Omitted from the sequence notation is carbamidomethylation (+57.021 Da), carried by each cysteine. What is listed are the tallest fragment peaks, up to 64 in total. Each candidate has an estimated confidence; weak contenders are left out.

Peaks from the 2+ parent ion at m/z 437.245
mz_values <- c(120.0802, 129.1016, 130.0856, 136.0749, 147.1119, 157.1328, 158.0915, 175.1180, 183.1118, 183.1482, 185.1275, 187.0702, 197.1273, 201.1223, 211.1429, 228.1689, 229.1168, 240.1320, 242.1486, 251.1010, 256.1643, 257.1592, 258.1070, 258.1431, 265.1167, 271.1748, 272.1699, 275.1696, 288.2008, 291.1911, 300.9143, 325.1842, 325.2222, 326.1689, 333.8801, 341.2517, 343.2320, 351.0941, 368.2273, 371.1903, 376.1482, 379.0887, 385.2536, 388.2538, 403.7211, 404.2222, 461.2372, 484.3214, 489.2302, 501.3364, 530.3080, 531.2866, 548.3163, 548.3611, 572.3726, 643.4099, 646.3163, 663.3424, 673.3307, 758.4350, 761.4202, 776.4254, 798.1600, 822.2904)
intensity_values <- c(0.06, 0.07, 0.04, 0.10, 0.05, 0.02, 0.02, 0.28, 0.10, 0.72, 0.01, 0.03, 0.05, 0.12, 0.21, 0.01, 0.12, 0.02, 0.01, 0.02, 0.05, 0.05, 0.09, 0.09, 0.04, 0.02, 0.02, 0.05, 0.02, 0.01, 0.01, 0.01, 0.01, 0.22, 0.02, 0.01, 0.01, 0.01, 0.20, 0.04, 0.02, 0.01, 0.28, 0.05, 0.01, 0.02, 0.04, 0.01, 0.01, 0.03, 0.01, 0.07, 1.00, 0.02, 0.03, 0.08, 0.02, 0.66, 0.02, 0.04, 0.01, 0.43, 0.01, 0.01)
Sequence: PLDYPIR (0.99)
Elemental formula: C41H64N10O11
Share of listed intensity explained: 77%
Bond coverage: 6 of 6
Protein match: Putative aldehyde dehydrogenase-like protein YHR039C (MSC7, P38694)
Protein positions: 602-608
Taxon: Saccharomyces cerevisiae
Observed mass: 872.475 Da
Order not fixed by the main ion series: none
Peak assignments: 136.0749 immonium Y; 158.0915 y1-NH3+; 175.1180 y1+; 183.1482 a2+; 201.1223 int(LD-CO); 211.1429 b2+; 229.1168 int(LD); 271.1748 y2-NH3+; 288.2008 y2+; 326.1689 b3+; 368.2273 y3-NH3+; 376.1482 int(DYP); 385.2536 y3+; 461.2372 a4+; 489.2302 b4+; 530.3080 y4-H2O+; 531.2866 y4-NH3+; 548.3163 y4+; 646.3163 y5-NH3+; 663.3424 y5+; 776.4254 y6+

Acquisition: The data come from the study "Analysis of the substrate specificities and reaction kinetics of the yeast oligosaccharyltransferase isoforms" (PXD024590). The sample was prepared from Saccharomyces cerevisiae. The study compares the two isoforms of the yeast oligosaccharyltransferase complex, containing either Ost3p or Ost6p, purified from engineered strains that express only one isoform. Mass spectrometry of the purified complexes measured glycosylation site occupancy (after EndoH treatment) and site-specific glycan profiles on the complex glycoproteins Stt3p, Wbp1p and Ost1p. Kinetic assays with synthetic peptides and lipid-linked oligosaccharides were done separately by UPLC. Experimental condition: strain: BY4742 derivative; material: purified oligosaccharyltransferase complex; genotype: OST3 complex only (ost6 deletion, OST3 overexpression, OST4-1D4 tag); extract: tryptic peptides, EndoH deglycosylated. Cleavage enzyme: trypsin. The mass spectrometer used was Q Exactive, with HCD as the fragmentation method.